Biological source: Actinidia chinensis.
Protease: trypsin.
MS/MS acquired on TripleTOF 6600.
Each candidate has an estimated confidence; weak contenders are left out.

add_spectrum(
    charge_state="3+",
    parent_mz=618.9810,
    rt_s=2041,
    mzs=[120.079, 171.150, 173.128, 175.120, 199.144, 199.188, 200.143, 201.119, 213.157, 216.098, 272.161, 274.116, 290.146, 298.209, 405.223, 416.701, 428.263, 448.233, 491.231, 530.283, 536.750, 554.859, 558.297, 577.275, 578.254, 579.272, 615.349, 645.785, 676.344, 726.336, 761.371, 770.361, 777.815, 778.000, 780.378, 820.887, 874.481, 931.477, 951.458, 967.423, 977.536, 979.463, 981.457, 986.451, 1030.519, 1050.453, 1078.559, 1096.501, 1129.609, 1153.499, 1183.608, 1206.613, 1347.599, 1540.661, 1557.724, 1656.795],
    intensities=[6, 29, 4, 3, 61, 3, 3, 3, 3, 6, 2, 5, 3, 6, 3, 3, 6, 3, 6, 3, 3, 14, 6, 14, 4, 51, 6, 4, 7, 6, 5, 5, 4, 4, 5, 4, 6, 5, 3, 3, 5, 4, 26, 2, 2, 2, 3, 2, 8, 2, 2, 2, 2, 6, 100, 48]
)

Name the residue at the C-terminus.
Arginine, symbol R.

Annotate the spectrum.
- 120.079: imm. F
- 171.150: a2
- 175.120: y1
- 199.144: b2
- 298.209: b3
- 405.223: int. PLGH
- 491.231: y8²⁺
- 577.275: int. PLGHGD
- 579.272: y4
- 645.785: y11²⁺
- 726.336: y5
- 770.361: y14-H2O²⁺
- 874.481: b9
- 981.457: y8
- 1096.501: y9
- 1129.609: b12
- 1153.499: y10
- 1347.599: y12
- 1557.724: y14
- 1656.795: y15

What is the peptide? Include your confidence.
{"VVVPLGHGDPSAFPC[Carbamidomethyl]FR": "very high, 99%"}

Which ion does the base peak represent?
The ion y14 accounts for m/z 1557.724: the last 14 residues (PLGHGDPSAFPCFR), charge 1+.

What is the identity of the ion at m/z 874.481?
For m/z 874.481, the assignment is b9: the first 9 residues (VVVPLGHGD), charge 1+.

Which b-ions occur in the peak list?
b2, b3, b9 and b12.

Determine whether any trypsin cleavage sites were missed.
Zero.